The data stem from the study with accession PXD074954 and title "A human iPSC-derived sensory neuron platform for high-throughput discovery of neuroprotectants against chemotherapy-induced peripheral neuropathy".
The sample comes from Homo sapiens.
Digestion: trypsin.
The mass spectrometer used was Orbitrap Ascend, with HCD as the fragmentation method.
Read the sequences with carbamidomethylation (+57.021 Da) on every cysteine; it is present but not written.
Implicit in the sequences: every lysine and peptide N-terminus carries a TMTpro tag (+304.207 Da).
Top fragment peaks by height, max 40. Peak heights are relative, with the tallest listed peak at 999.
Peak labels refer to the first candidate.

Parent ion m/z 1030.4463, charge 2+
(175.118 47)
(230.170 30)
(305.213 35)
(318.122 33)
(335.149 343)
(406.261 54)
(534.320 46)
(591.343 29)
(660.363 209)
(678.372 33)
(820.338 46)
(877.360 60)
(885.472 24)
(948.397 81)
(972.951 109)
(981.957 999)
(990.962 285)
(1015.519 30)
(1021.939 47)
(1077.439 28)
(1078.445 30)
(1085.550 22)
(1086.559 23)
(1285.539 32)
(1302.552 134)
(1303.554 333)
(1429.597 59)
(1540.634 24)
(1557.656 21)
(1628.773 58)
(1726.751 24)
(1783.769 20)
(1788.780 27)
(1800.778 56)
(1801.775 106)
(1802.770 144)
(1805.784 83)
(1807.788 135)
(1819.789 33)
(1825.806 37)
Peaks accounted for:
- y1+, 175.118
- cleaved tag, 305.213
- y2-NH3+, 318.122
- y2+, 335.149
- b1+, 406.261
- b2+, 534.320
- b3+, 591.343
- b4-H3PO4+, 660.363
- y6+, 820.338
- y7+, 877.360
- b6-H3PO4+, 885.472
- y8+, 948.397
- precursor-NH3++, 1021.939
- y9+, 1077.439
- y9+ iso1, 1078.445
- b8-H3PO4+, 1085.550
- b8-H3PO4+ iso1, 1086.559
- y11+, 1302.552
Possible sequences: {"TQGS(ph)PQEAGPSWDCR": 0.99}
Elemental formula: C76[13C]7H128N23[15N]2O32PS; Explained intensity: 33%; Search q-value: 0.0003; Stretches of unproven order: P5-Q6, P10-D13